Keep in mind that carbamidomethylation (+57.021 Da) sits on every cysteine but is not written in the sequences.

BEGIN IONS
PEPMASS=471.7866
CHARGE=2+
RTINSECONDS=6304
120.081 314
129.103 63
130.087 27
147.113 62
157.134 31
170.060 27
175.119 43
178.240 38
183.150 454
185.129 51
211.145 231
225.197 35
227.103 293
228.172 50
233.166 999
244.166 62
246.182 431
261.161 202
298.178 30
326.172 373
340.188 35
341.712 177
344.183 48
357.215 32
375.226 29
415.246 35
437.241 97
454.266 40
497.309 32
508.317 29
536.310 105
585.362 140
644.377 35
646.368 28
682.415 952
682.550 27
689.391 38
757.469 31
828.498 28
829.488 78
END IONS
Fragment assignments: 147.113 [y1]; 246.182 [y2]; 375.226 [y3]; 585.362 [y5]; 682.415 [y6]; 341.712 [y6 2+]; 829.488 [y7]; 415.246 [y7 2+]; 261.161 [b2]; 129.103 [y1-H2O]; 130.087 [y1-NH3]; 228.172 [y2-H2O]; 357.215 [y3-H2O]; 454.266 [y4-H2O]; 233.166 [a2]; 183.150 [internal PI-CO]; 211.145 [internal PI]; 227.103 [internal PE]; 326.172 [internal PEV]; 340.188 [internal IPE]; 437.241 [internal PIPE]; 536.310 [internal PIPEV]; 120.081 [immonium F]
Leading candidate: IFPIPEVK
Confidence: 0.99
Modifications: none
Chemical formula: C47H75N9O11
Calculated mass: 941.5586 Da
Mass error: +0.0 ppm
Share of listed intensity explained: 89%
Cleavages seen: 6 of 7
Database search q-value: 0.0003
Species: Caenorhabditis elegans
Residues the ladder does not order: I4-P5

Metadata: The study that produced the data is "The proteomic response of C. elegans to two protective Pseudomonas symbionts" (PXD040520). The sample was sourced from Caenorhabditis elegans. For digestion, trypsin was used. Fragmentation by HCD; spectra measured on Orbitrap Fusion Lumos.